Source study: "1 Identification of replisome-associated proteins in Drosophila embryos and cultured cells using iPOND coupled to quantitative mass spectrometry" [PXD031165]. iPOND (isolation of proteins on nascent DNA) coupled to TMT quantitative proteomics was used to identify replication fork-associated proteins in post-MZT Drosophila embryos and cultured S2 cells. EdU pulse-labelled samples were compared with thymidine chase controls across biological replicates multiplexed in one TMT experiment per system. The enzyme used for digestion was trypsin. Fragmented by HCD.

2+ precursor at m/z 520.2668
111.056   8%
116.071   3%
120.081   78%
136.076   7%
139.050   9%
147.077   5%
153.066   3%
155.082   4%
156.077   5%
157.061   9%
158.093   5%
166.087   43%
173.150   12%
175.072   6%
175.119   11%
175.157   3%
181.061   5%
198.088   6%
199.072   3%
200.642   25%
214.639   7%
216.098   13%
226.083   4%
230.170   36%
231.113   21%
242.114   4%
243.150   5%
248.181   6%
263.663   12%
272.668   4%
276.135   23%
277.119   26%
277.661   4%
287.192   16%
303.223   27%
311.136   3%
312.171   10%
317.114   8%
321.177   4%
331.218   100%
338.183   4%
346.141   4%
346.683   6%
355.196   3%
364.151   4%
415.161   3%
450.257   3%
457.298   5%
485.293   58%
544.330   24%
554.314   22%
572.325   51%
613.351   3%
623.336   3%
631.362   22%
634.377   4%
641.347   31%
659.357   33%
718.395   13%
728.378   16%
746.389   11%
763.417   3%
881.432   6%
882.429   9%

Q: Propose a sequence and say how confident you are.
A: (+229.16)-TPGSSSQF
Probability: 99%

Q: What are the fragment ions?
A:
m/z 331.218: b1
m/z 120.081: F immonium
m/z 485.293: b3
m/z 572.325: b4
m/z 166.087: y1
m/z 230.170: intact tag
m/z 659.357: b5
m/z 641.347: b5-H2O
m/z 303.223: a1
m/z 277.119: y2-NH3
m/z 544.330: a4
m/z 276.135: y2-H2O
m/z 554.314: b4-H2O
m/z 631.362: a5
m/z 728.378: b6-H2O
m/z 718.395: a6
m/z 216.098: internal-SQ
m/z 746.389: b6
m/z 157.061: internal-SS-H2O
m/z 175.072: internal-SS
m/z 198.088: internal-SQ-H2O
m/z 147.077: internal-SS-CO
m/z 457.298: a3
m/z 242.114: internal-PGS
m/z 155.082: internal-PG
m/z 364.151: y3-NH3

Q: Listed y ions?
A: y1.

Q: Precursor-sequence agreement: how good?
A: The error is +0.5 ppm, given a calculated m/z of 520.2665.